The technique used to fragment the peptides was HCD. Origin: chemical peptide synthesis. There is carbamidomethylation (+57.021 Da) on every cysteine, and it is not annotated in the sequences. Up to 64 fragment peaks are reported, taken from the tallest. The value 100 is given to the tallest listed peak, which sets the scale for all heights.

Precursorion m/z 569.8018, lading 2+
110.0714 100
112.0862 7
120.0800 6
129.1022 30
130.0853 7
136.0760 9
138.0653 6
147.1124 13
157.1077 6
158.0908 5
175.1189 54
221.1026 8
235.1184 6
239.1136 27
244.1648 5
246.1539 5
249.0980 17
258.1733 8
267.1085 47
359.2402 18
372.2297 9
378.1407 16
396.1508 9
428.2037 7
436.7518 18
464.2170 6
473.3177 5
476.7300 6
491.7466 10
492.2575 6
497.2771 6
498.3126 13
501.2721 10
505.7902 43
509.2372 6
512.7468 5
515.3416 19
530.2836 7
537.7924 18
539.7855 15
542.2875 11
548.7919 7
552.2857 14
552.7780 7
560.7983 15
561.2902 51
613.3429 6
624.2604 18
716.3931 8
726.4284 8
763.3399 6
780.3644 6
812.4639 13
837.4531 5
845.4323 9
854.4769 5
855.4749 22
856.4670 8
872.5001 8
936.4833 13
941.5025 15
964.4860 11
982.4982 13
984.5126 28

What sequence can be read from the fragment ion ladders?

The 2+ precursor ion, m/z 569.8018, has neutral mass 1137.589 Da.

y ions in order from the C-terminus, measured from water plus a proton (19.018):
y1 175.1189: +156.1011 = R
y2 246.1539: +71.0350 = A
y3 359.2402: +113.0863 = L/I
y4 515.3416: +156.1014 = R
y? 872.5001: +357.1585 = an unread stretch
From the end of the y ladder to the whole peptide (MH+): 266.10 = a gap, perhaps E + H

b series | from N-terminus | start H+ (1.007):
b2 267.1085: +266.1012 = a gap, perhaps E + H
b3 396.1508: +129.0423 = E
b4 509.2372: +113.0864 = L/I
b5 624.2604: +115.0232 = D
b6 780.3644: +156.1040 = R
b8 964.4860: +184.1216 = a gap, perhaps A + L/I
Interval from the last b ion to the full peptide (MH+ less H2O): 156.10 = R

From these steps alone: {266.1012}ELDRLAR. Mass does not tell L from I, so L stands for either.

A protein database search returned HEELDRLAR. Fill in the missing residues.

266.1012 Da is HE, whose residues add up to 266.102.
The peptide's calculated mass is 1137.589 Da.

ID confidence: 99%
Annotated peaks: 110.0714 [H immonium], 112.0862 [R-NH3 immonium], 157.1077 [y1-H2O], 158.0908 [y1-NH3], 175.1189 [y1], 239.1136 [a2], 246.1539 [y2], 249.0980 [b2-H2O], 258.1733 [y4²⁺], 267.1085 [b2], 359.2402 [y3], 372.2297 [y6²⁺], 378.1407 [b3-H2O], 396.1508 [b3], 436.7518 [y7²⁺], 498.3126 [y4-NH3], 501.2721 [y8²⁺], 509.2372 [b4], 515.3416 [y4], 560.7983 [precursor-H2O²⁺], 561.2902 [precursor-NH3²⁺], 613.3429 [y5-NH3], 624.2604 [b5], 726.4284 [y6-NH3], 763.3399 [b6-NH3], 780.3644 [b6], 854.4769 [y7-H2O], 855.4749 [y7-NH3], 872.5001 [y7], 936.4833 [a8], 964.4860 [b8], 984.5126 [y8-NH3]